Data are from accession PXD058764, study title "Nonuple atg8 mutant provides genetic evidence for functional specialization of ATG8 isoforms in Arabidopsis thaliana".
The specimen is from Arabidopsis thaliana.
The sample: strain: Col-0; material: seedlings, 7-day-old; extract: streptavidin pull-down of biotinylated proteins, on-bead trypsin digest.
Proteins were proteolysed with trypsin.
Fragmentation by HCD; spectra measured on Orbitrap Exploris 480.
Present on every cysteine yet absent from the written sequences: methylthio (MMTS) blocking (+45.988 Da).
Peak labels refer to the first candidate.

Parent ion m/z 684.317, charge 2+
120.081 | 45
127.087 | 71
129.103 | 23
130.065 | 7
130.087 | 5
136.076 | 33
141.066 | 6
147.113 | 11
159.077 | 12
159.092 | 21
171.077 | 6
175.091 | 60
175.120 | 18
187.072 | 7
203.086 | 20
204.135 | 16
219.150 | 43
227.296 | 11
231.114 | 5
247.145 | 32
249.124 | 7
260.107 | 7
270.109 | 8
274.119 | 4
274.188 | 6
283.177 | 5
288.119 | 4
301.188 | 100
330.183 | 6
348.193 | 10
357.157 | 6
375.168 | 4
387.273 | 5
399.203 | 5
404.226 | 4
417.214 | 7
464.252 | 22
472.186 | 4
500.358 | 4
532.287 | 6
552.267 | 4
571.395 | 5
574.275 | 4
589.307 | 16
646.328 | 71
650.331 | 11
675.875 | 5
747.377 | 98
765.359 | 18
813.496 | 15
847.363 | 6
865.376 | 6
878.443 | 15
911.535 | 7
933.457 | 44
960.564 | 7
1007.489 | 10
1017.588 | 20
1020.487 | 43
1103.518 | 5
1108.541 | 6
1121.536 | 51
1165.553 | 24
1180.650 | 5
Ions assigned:
m/z 301.19: y3
m/z 175.09: a2
m/z 136.08: imm. Y
m/z 1165.55: y10
m/z 129.10: y1-H2O
m/z 464.25: y4
m/z 159.09: imm. W
m/z 203.09: b2
m/z 765.36: y6
m/z 204.14: y2
m/z 878.44: y7
m/z 147.11: y1
m/z 650.33: y5
m/z 1007.49: y8
m/z 270.11: GTE-H2O internal
m/z 260.11: b3
m/z 1108.54: y9
m/z 283.18: y3-H2O
m/z 130.09: y1-NH3
m/z 472.19: b5-H2O
m/z 574.28: y10-H2O²⁺
m/z 288.12: GTE internal
Best hit: AMGTEIDWYPGK, 0.99
Modified residues: none
Bonds covered: 10 of 11
Observed mass: 1366.619 Da
Residues whose order the peaks leave open: A1-M2